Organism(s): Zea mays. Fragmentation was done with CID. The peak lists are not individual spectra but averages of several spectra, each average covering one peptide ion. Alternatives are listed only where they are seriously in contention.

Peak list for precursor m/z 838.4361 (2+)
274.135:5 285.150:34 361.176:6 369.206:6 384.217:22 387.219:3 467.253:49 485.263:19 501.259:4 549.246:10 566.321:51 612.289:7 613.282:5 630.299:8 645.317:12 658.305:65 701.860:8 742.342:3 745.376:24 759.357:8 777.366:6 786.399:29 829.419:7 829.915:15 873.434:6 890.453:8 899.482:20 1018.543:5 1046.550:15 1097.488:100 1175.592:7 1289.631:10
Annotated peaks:
658.305	y6
786.399	y7
745.376	y13++
899.482	y8
829.915	precursor-NH3++
1046.550	y9
645.317	y11++
1289.631	y11
701.860	y12++
630.299	b6
890.453	b8
759.357	b7-H2O
829.419	precursor-H2O++
1175.592	y10
612.289	b6-H2O
777.366	b7
369.206	b4-H2O
361.176	y3
1018.543	b9
274.135	b3
613.282	b6-NH3
501.259	b5
387.219	b4
Likeliest peptide: SVSINEFLKPAEGER (confidence 0.99)
Modifications: none
Molecular formula: C73H118N20O25
Monoisotopic mass: 1674.8577 Da
Bond coverage: 9 of 14